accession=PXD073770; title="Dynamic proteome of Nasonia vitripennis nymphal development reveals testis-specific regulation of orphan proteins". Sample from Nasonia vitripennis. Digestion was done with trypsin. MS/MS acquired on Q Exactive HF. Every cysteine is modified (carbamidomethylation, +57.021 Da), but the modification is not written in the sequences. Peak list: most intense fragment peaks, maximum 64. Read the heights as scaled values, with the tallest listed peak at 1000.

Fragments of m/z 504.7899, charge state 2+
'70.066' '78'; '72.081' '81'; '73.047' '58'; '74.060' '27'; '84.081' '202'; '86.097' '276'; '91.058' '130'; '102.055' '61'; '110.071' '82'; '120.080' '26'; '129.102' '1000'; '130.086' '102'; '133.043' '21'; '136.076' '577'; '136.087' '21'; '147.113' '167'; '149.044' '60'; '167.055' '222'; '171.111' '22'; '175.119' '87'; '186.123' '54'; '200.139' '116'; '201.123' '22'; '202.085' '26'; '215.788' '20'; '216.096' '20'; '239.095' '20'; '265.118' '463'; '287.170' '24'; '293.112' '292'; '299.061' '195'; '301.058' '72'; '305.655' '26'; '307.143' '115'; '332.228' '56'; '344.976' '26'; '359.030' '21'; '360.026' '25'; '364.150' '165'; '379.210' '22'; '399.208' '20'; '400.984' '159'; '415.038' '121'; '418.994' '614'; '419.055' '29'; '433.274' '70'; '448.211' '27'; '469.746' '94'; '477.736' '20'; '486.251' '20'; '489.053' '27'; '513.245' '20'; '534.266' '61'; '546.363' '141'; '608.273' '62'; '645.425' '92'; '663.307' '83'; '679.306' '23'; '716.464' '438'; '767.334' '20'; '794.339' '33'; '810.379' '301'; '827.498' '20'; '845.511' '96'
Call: YEAVLTGKK
Estimated confidence: very strong
PTMs: none; Chemical formula: C46H77N11O14; Theoretical neutral mass: 1007.5651 Da; Bonds covered: 7 of 8; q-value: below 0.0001; Precursor neutral mass: 1007.565 Da; Order not shown by the fragments: G7-K8
Ions assigned:
129.102 → y1-H2O
136.076 → Y immonium
265.118 → a2
716.464 → y7
293.112 → b2
86.097 → L/I immonium
84.081 → K-NH3 immonium
147.113 → y1
364.150 → b3
546.363 → y5
130.086 → y1-NH3
845.511 → y8
645.425 → y6
72.081 → V immonium
433.274 → y4
102.055 → E immonium
332.228 → y3
74.060 → T immonium
287.170 → int. TGK
827.498 → y8-H2O